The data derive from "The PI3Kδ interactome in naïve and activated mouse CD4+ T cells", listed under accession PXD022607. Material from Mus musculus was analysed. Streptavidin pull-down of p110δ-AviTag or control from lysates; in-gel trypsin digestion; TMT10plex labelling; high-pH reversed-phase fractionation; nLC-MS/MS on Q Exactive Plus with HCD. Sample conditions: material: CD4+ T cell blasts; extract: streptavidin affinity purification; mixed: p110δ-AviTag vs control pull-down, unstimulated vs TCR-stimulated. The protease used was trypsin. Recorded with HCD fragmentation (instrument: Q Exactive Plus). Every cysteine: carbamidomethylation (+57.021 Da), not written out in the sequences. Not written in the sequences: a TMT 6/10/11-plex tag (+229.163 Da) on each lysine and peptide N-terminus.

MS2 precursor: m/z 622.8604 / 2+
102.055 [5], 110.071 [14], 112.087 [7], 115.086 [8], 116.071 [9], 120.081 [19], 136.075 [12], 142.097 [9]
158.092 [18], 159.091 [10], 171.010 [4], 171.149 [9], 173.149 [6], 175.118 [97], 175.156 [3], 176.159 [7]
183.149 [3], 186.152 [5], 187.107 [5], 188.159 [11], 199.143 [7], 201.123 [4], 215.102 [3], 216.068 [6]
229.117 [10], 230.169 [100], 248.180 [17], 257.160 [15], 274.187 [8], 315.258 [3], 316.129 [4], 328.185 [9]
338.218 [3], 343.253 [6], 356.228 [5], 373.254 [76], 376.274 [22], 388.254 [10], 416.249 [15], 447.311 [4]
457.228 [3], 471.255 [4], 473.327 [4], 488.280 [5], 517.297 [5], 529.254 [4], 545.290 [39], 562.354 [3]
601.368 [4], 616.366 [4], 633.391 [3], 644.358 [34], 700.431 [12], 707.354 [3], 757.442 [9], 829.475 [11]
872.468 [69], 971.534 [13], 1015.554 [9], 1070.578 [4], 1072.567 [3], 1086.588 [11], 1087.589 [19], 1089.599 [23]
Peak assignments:
175.118 → y1
274.187 → y2
373.254 → y3
488.280 → y4
601.368 → y5
700.431 → y6
829.475 → y7
416.249 → b1
545.290 → b2
644.358 → b3
757.442 → b4
872.468 → b5
971.534 → b6
158.092 → y1-NH3
257.160 → y2-NH3
356.228 → y3-NH3
471.255 → y4-NH3
388.254 → a1
517.297 → a2
616.366 → a3
171.149 → internal VV-CO
187.107 → internal DV-CO
199.143 → internal VV
201.123 → internal EV-CO
215.102 → internal DV
229.117 → internal EV
328.185 → internal VID
457.228 → internal EVID
102.055 → imm. E
112.087 → imm. R-NH3
159.091 → imm. W
230.169 → intact tag
Leading candidate: WEVIDVVR (confidence 0.99)
Mods: only the fixed ones
Chemical formula: C55[13C]4H94N13[15N]O15
Intensity explained: 71%
Backbone bonds with an ion: 7 of 7
Protein's organism: Mus musculus
Measured neutral mass: 1243.706 Da
Order not fixed by the main ion series: none